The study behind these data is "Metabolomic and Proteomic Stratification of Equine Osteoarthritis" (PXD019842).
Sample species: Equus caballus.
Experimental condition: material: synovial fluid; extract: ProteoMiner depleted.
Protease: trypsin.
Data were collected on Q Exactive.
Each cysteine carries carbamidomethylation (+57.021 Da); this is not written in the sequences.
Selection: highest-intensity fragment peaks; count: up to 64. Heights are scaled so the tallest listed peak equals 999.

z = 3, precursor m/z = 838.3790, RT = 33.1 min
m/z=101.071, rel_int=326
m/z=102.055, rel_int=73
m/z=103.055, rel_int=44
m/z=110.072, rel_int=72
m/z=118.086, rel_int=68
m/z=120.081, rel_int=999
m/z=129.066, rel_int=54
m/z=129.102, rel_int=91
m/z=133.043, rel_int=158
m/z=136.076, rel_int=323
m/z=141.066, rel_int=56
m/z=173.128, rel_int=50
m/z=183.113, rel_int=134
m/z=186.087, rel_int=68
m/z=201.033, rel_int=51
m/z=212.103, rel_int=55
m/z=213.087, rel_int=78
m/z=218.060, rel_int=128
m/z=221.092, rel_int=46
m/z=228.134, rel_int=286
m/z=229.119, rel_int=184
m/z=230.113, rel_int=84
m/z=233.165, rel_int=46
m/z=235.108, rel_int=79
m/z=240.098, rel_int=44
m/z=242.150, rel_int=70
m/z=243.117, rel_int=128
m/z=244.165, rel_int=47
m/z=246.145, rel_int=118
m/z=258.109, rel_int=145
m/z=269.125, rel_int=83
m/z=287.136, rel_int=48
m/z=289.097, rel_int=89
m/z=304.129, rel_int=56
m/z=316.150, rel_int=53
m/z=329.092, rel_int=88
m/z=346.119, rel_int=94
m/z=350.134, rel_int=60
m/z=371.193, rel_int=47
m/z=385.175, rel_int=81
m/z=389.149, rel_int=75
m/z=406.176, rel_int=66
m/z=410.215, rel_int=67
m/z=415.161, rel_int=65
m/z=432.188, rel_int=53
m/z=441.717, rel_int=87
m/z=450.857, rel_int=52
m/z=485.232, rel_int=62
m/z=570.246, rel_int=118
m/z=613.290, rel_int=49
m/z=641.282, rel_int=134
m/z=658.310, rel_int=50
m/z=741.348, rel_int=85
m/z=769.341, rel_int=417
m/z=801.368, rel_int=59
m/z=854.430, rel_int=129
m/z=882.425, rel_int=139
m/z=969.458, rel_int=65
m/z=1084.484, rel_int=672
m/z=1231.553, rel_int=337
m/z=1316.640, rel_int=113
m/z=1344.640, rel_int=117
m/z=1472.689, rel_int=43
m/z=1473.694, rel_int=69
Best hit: [Gln->pyro-Glu]-QRAACAQLSDFLQEYGTQGCQV (prob. 0.99)
PTMs: cyclisation to pyroglutamate on the N-terminus
Calculated mass: 2512.1111 Da
Cleavages seen: 14 of 21
Protein's organism: Equus caballus
Neutral mass: 2512.115 Da
Peak assignments: 118.086 = y1 | 246.145 = y2 | 406.176 = y3 | 410.215 = b4 | 570.246 = b5 | 641.282 = b6 | 769.341 = b7 | 385.175 = b7(2+) | 882.425 = b8 | 441.717 = b8(2+) | 969.458 = b9 | 485.232 = b9(2+) | 1084.484 = b10 | 1231.553 = b11 | 1344.640 = b12 | 1472.689 = b13 | 801.368 = b14(2+) | 228.134 = y2-18 | 229.119 = y2-17 | 389.149 = y3-17 | 613.290 = a6 | 741.348 = a7 | 854.430 = a8 | 1316.640 = a12 | 186.087 = internal QG | 212.103 = internal TQ-18 | 218.060 = internal GC | 221.092 = internal YG | 230.113 = internal TQ | 240.098 = internal QE-18 | 242.150 = internal QL | 258.109 = internal QE | 269.125 = internal GTQ-18 | 287.136 = internal GTQ | 289.097 = internal CQ | 316.150 = internal LSD | 346.119 = internal QGC | 350.134 = internal SDF | 371.193 = internal LQE | 101.071 = immonium Q | 102.055 = immonium E | 120.081 = immonium F | 133.043 = immonium C(cam) | 136.076 = immonium Y | 1473.694 = b13 iso1